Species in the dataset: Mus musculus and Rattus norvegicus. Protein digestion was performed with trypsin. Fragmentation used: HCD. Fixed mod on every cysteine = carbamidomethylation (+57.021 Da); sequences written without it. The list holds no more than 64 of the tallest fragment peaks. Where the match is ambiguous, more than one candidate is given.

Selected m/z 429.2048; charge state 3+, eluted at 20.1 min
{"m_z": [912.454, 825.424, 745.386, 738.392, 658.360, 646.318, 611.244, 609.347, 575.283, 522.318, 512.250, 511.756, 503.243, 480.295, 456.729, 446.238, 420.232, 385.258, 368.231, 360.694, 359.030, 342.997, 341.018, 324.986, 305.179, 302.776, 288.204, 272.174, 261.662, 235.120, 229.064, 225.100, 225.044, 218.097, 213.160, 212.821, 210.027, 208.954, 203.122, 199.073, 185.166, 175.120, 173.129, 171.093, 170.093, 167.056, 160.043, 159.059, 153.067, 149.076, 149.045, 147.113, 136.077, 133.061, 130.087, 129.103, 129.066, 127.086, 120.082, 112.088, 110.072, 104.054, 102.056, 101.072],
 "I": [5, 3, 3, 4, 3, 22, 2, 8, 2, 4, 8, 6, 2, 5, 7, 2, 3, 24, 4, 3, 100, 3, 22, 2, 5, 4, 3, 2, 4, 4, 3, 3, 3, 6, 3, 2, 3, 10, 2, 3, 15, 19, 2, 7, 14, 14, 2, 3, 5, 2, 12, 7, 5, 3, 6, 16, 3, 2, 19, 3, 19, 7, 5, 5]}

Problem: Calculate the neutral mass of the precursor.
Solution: 1284.593 Da, i.e. (m/z − 1.00728) × 3.

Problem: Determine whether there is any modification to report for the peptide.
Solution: No, nothing to report.

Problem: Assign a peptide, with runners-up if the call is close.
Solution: NMQSSESHPLR
Posterior probability: 99%

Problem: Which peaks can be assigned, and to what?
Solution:
- immonium Q, 101.072
- immonium E, 102.056
- immonium M, 104.054
- immonium H, 110.072
- immonium R-NH3, 112.088
- y1, 175.120
- a2, 218.097
- b2-NH3, 229.064
- y4++, 261.662
- y2, 288.204
- y5++, 305.179
- y6-H2O++, 360.694
- y3-NH3, 368.231
- y3, 385.258
- y8++, 456.729
- y9-H2O++, 511.756
- y9-NH3++, 512.250
- y4, 522.318
- y5, 609.347
- y6, 738.392
- y7, 825.424
- y8, 912.454

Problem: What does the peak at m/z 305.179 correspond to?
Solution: The signal at m/z 305.179 is annotated y5++: the last 5 residues (SHPLR), charge 2+.

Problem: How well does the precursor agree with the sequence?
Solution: The m/z calculates to 429.2033, so the error is +3.5 ppm.